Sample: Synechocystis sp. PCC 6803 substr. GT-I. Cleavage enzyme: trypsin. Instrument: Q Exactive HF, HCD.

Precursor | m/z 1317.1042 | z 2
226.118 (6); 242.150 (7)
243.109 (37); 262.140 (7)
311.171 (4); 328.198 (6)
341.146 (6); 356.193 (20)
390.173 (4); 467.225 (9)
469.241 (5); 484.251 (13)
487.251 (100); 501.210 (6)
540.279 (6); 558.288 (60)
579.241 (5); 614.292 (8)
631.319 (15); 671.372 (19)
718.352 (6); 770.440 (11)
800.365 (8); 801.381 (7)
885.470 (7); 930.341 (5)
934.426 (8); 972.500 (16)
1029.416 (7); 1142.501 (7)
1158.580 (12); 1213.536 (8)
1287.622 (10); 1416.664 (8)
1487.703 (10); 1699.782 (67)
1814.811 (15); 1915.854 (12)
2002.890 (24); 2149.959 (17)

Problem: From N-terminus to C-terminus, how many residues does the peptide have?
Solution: Peptide length = 24 residues.

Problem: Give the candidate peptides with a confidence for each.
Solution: GGQLQFSTDPDAEEWSDVIAPQDK [secure]

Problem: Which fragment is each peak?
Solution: y2 (262.14) | y4 (487.25) | y5 (558.29) | y6 (671.37) | y7 (770.44) | y8 (885.47) | y9 (972.50) | y10 (1158.58) | y11 (1287.62) | y12 (1416.66) | y13 (1487.70) | y15 (1699.78) | y16 (1814.81) | y17 (1915.85) | y18 (2002.89) | y19 (2149.96) | b3 (243.11) | b4 (356.19) | b5 (484.25) | b6 (631.32) | b7 (718.35) | b9 (934.43) | y4-H2O (469.24) | y5-H2O (540.28) | b5-NH3 (467.23) | b6-NH3 (614.29) | a4 (328.20) | internal PQ (226.12) | internal QL (242.15) | internal PQD (341.15)

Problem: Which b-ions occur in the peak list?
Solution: b3, b4, b5, b6, b7 and b9.

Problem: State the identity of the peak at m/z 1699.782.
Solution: The ion y15 gives the peak at m/z 1699.782; it corresponds to the last 15 residues (PDAEEWSDVIAPQDK), charge 1+.

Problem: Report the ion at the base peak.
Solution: Peak at m/z 487.251, assigned y4: the last 4 residues (PQDK), charge 1+.

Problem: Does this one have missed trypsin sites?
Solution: No, none.